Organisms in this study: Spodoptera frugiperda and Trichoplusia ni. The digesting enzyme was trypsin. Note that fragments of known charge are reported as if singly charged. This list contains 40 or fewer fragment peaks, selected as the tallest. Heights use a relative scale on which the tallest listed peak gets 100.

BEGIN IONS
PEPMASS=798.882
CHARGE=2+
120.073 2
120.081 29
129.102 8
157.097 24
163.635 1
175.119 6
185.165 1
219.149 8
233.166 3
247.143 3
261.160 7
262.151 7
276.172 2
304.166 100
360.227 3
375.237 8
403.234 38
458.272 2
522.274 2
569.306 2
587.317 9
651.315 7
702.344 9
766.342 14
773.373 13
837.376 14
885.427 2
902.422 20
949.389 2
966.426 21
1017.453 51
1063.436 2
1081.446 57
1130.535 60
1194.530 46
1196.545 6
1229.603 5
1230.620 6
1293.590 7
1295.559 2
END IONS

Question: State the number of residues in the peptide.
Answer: It contains 13 residues.

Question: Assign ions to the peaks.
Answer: y1 at 175.119; y2 at 262.151; y3 at 375.237; y4 at 522.274; y5 at 651.315; y6 at 766.342; y7 at 837.376; y8 at 966.426; y9 at 1081.446; y10 at 1194.530; y11 at 1293.590; b1 at 157.097; b2 at 304.166; b3 at 403.234; y4-64 at 458.272; y5-64 at 587.317; y6-64 at 702.344; y8-64 at 902.422; y8-17 at 949.389; y9-64 at 1017.453; y9-18 at 1063.436; y10-64 at 1130.535; y11-64 at 1229.603; a1 at 129.102; a2 at 276.172; internal FV-28 at 219.149; internal FV at 247.143; internal FVL at 360.227; immonium F at 120.081

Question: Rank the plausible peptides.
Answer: [Carbamyl]-LFVLDEADEM[Oxidation]LSR
Confidence: fairly high, 90%
Could also be: nothing close

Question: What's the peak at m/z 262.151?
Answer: mz=262.151; ion=y2; description=the last 2 residues (SR), charge 1+

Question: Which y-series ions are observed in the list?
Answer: y1, y2, y3, y4, y5, y6, y7, y8, y9, y10 and y11.